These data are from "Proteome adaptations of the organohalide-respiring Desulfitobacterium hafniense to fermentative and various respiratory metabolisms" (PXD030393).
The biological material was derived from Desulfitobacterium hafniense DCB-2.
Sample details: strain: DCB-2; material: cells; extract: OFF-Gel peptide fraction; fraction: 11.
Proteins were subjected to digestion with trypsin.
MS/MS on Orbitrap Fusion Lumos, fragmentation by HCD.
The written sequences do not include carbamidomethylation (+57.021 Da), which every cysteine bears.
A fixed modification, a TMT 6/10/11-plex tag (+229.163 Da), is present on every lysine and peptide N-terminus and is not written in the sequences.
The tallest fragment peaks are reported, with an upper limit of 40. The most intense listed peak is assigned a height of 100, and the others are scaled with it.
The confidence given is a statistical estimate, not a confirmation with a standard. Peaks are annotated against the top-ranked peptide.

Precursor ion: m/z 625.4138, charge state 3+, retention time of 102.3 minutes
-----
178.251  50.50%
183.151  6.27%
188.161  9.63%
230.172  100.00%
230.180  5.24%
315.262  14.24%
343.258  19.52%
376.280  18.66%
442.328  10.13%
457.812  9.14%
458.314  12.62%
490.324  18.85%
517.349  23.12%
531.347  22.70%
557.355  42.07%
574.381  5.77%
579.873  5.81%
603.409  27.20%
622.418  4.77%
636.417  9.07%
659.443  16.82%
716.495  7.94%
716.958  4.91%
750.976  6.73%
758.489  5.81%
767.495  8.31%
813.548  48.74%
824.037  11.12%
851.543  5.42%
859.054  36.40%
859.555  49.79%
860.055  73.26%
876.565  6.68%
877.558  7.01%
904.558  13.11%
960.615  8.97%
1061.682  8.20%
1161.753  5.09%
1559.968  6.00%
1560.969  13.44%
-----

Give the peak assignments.
tag ion 230.172 | a1 315.262 | b1 343.258 | y1 376.280 | b2 442.328 | b4++ 457.812 | y2 490.324 | b5++ 531.347 | b3 557.355 | b6++ 579.873 | y3 603.409 | b7++ 636.417 | y7++ 659.443 | y4 716.495 | y8++ 716.958 | y5 813.548 | y6 960.615 | b5 1061.682

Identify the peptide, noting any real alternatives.
LVDKFPILNK
ID confidence: 99%

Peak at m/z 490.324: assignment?
The ion at m/z 490.324 is y2, corresponding to the last 2 residues (NK), charge 1+.

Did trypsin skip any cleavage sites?
1, C-terminal to K4.

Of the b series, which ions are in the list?
b1, b2, b3, b4, b5, b6 and b7.

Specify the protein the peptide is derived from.
DoxX family protein (Dhaf_1362, B8G2A0), residues 157 to 166.